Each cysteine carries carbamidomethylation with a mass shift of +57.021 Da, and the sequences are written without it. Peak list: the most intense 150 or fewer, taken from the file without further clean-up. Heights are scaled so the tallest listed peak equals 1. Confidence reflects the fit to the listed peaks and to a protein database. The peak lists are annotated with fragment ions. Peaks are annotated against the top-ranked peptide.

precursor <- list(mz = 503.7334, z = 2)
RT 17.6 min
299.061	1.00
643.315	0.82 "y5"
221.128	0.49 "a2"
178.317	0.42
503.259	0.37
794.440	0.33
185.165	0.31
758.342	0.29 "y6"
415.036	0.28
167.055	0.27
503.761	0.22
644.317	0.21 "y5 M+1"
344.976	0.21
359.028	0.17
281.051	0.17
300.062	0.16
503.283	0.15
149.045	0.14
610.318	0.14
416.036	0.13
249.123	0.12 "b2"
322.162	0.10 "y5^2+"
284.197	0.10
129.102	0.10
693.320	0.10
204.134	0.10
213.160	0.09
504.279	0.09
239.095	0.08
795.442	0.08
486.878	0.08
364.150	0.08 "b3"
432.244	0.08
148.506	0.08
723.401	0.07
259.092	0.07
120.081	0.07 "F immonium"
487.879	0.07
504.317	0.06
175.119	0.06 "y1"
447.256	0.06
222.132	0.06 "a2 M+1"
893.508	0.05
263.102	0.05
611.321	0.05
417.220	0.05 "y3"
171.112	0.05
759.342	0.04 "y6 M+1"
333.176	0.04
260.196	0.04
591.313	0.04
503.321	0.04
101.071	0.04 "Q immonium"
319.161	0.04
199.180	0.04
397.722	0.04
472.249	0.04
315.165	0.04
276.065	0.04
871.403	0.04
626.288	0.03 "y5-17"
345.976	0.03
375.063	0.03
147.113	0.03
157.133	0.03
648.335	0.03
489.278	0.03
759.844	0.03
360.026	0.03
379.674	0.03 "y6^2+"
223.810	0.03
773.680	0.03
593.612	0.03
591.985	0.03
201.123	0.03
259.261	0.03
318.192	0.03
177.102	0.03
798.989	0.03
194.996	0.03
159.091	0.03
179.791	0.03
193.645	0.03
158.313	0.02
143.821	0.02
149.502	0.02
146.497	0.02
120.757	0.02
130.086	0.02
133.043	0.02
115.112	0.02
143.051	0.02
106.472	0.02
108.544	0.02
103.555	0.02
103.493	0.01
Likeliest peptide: TFDPENQR
Certainty: likely
Neutral mass: 1005.452 Da
Likely interfering peptide: IVAIYKDGK, charge 2, m/z 503.80; its peaks: 147.113 [y1]; 204.134 [y2]; 213.160 [b2]; 284.197 [b3]; 319.161 [y3]; 447.256 [y4]; 610.318 [y5]; 723.401 [y6]; 794.440 [y7]; 893.508 [y8]

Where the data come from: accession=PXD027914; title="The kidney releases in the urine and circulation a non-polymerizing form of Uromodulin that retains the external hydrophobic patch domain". Recorded for this sample: organism: Homo sapiens; method: Orbitrap Fusion Lumos, trypsin digest, EThcD. The proteins were cleaved with trypsin. Fragmented by HCD.